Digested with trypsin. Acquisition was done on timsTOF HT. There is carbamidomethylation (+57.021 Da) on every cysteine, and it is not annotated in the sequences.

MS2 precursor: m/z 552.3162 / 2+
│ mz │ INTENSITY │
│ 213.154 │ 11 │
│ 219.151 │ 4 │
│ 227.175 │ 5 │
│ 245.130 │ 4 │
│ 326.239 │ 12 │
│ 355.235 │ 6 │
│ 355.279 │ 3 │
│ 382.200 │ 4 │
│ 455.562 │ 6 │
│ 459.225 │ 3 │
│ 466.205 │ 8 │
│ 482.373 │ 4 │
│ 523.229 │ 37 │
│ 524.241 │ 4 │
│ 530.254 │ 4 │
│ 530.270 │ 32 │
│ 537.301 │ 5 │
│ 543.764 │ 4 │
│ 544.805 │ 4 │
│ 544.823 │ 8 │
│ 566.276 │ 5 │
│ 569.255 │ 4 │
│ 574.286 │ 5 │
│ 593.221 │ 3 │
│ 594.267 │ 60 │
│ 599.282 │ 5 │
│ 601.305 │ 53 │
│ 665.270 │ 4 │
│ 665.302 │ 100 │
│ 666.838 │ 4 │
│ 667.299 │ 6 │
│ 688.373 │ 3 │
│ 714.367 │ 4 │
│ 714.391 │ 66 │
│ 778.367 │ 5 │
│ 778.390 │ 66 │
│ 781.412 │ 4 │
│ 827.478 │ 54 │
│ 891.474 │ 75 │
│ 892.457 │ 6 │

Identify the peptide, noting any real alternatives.
VIIIAAGM[Oxidation]GSR 99%

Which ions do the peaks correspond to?
227.175 int II, 326.239 b3, 466.205 y4, 523.229 y5, 530.270 y6-CH4SO, 594.267 y6, 601.305 y7-CH4SO, 665.302 y7, 714.391 y8-CH4SO, 778.390 y8, 827.478 y9-CH4SO, 891.474 y9

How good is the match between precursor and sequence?
Against the calculated m/z of 552.3157, the error is +0.9 ppm.

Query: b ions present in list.
b3.